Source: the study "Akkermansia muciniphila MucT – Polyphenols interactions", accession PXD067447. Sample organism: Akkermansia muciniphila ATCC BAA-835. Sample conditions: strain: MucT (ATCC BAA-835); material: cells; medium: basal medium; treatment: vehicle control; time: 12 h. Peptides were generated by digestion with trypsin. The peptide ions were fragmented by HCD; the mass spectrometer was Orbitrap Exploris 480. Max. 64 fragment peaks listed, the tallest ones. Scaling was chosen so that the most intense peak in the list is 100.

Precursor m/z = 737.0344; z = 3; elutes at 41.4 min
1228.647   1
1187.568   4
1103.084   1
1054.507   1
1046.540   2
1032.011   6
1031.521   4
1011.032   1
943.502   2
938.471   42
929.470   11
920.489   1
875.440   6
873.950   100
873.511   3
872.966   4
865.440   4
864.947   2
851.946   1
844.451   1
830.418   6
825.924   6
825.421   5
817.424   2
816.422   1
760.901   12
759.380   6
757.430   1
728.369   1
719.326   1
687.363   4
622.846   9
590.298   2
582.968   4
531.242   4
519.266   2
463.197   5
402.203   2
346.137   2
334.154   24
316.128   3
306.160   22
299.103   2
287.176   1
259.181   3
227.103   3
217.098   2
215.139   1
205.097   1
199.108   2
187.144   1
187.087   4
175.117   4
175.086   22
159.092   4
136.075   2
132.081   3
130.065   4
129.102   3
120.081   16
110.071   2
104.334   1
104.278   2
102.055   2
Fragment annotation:
| m/z | ion |
|---|---|
| 175.117 | y(1) |
| 519.266 | y(4) |
| 590.298 | y(5) |
| 817.424 | y(7) |
| 622.846 | y(11)++ |
| 687.363 | y(12)++ |
| 760.901 | y(13)++ |
| 825.421 | y(14)++ |
| 873.950 | y(15)++ |
| 582.968 | y(15)+++ |
| 938.471 | y(16)++ |
| 1031.521 | y(17)++ |
| 334.154 | b(2) |
| 463.197 | b(3) |
| 816.422 | y(14)-H2O++ |
| 864.947 | y(15)-H2O++ |
| 865.440 | y(15)-NH3++ |
| 929.470 | y(16)-H2O++ |
| 306.160 | a(2) |
| 199.108 | int EP-CO |
| 227.103 | int EP |
| 316.128 | int WE |
| 102.055 | imm(E) |
| 120.081 | imm(F) |
| 159.092 | imm(W) |
| 825.924 | y(14)++ M+1 |
Peptide candidates:
- FWEPEFEGTRLNLAGWTR, almost certain
Modified residues: none | Chemical formula: C103H145N27O28 | Calculated monoisotopic mass: 2208.0752 Da | Share of listed intensity explained: 72% | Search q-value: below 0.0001 | Source protein: NADH:flavin oxidoreductase/NADH oxidase (Amuc_1951, B2UNP8) | Measured neutral mass: 2208.081 Da